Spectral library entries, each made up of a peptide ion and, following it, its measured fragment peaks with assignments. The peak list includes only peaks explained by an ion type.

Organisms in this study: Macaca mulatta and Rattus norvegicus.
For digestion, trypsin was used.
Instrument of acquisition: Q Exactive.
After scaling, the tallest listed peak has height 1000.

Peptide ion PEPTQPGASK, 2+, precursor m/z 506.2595
70.066,1000 imm(P)
74.061,56 imm(T)
84.045,69 imm(E-H2O)
84.081,378 imm(K-NH3)
101.071,74 imm(Q)
101.108,22 imm(K)
102.055,121 imm(E)
129.066,40 int(GA)
129.102,402 y1-H2O
130.086,96 y1-NH3
147.113,228 y1
159.077,39 int(AS)
199.108,734 a2
226.118,48 int(QP)
227.102,397 b2
234.145,59 y2
309.154,94 int(PTQ-H2O)
327.166,70 int(PTQ)
393.213,196 y8²⁺
441.250,72 y5-H2O
459.256,589 y5
552.280,40 int(PTQPGA)
570.291,84 y6-NH3
688.365,84 y7
767.401,43 y8-H2O
785.414,546 y8
896.443,24 y9-H2O
Estimated probability: 99%

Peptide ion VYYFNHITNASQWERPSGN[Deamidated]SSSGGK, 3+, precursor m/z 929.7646
197.128,104 int(IT-H2O)
204.134,165 y2
215.138,72 int(IT)
235.143,789 a2
251.149,115 int(HI)
252.108,159 int(NH)
261.154,292 y3
263.139,1000 b2
283.146,219 int(YF-CO)
311.138,139 int(YF)
348.188,163 y4
365.190,143 int(NHI)
399.175,110 int(FNH)
426.201,507 b3
435.224,102 y5
522.250,810 y6
675.315,124 y13²⁺
687.313,127 b5
796.375,294 a6
818.371,134 y16²⁺
824.365,478 b6
875.388,132 y17²⁺
878.399,137 y10
920.438,124 b7-NH3
924.093,160 precursor-NH3³⁺
925.919,822 y18²⁺
937.447,257 b7
982.457,646 y19²⁺
1034.481,153 y11
1050.987,505 y20²⁺
1108.015,296 y21²⁺
1133.526,111 b19²⁺
1134.528,161 b9-H2O
Estimated probability: 95%

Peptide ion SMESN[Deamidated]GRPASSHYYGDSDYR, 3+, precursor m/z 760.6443
175.119,122 y1
191.084,275 a2
219.079,160 b2
238.118,48 int(PAS-H2O)
256.129,36 int(PAS)
321.156,44 y2-NH3
338.181,1000 y2
348.123,39 b3
540.239,133 y4
612.758,51 b12-H2O²⁺
621.759,171 b12²⁺
655.267,34 y5
703.292,85 b13²⁺
712.285,231 y6
763.301,59 b7
865.877,77 y15²⁺
875.349,415 y7
966.910,52 y17²⁺
971.878,102 b18²⁺
1018.428,53 b10
1022.430,40 y18-H2O²⁺
1031.425,126 y18²⁺
1038.416,304 y8
1087.449,65 b11-H2O
1105.455,225 b11
1242.510,101 b12
Estimated probability: 95%